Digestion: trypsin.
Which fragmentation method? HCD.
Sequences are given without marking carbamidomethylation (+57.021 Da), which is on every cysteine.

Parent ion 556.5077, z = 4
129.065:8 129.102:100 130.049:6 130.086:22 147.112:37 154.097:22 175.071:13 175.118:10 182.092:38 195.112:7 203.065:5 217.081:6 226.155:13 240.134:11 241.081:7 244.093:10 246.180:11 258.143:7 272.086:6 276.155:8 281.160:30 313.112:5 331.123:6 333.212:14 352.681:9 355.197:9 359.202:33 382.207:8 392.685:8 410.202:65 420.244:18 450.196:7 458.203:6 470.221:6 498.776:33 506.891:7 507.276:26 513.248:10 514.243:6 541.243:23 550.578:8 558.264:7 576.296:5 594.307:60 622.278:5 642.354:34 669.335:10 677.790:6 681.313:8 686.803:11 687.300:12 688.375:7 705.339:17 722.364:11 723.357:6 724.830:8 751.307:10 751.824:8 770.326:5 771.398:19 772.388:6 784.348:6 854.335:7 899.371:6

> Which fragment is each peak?
147.112 = y1 +K, 246.180 = y2 +V, 333.212 = y3 +S, 420.244 = y4 +S, 507.276 = y5 +S, 594.307 = y6 +S, 722.364 = y7 +Q, 392.685 = b7²⁺, 450.196 = b8²⁺ +D, 514.243 = b9²⁺ +K, 622.278 = b11²⁺ +SE, 686.803 = b12²⁺ +E, 458.203 = b12³⁺, 129.102 = y1-H2O, 130.086 = y1-NH3, 576.296 = y6-H2O, 705.339 = y7-NH3, 352.681 = y7-H2O²⁺, 687.300 = b12²⁺ M+1

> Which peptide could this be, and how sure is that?
[-17.0265]-QAVEMKNDKSEEEQSSSSVK
Confidence: secure, 99%

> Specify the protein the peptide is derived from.
Heterogeneous nuclear ribonucleoproteins C1/C2 (HNRNPC, P07910), residues 224 to 243.

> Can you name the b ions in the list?
b7, b8, b9, b11 and b12.